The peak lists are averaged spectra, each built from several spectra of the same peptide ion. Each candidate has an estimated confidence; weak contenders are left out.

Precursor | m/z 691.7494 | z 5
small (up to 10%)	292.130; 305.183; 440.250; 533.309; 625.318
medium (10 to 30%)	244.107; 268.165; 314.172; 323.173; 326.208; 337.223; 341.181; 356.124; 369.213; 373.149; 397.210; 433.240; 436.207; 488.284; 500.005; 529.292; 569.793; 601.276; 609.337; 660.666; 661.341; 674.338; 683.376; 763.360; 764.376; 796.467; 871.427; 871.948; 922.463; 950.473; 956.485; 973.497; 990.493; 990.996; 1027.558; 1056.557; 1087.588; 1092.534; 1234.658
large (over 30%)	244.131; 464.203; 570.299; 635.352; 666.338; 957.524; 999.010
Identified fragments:
int. WG	244.107
int. GPI	268.165
int. YQ	292.130
y(3)	305.183
b(3)	314.172
int. TGPI	369.213
int. WGE	373.149
y(4)	433.240
y(5)	570.299
y(18)^3	666.338
y(6)	683.376
b(7)	763.360
b(7)+i	764.376
y(7)	796.467
y(17)^2	950.473
b(9)	973.497
y(18)-NH3^2	990.493
y(18)-NH3^2+i	990.996
y(18)^2	999.010
y(9)	1087.588
y(10)	1234.658
Candidates:
* VVDYQTGPIIWGEPGTNGQHAFYQLIHQGTK - highly likely
Elemental formula: C158H232N42O46
Calculated mass: 3453.7106 Da
Share of listed intensity explained: 45%
Backbone bonds with an ion: 12 of 30
Residues whose order the peaks leave open: V1-D3, Y4-G7, P8-I9, I10-E13, G15-A21, Y23-Q24, G29-K31

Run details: Sample from Escherichia coli. Frag. method: HCD.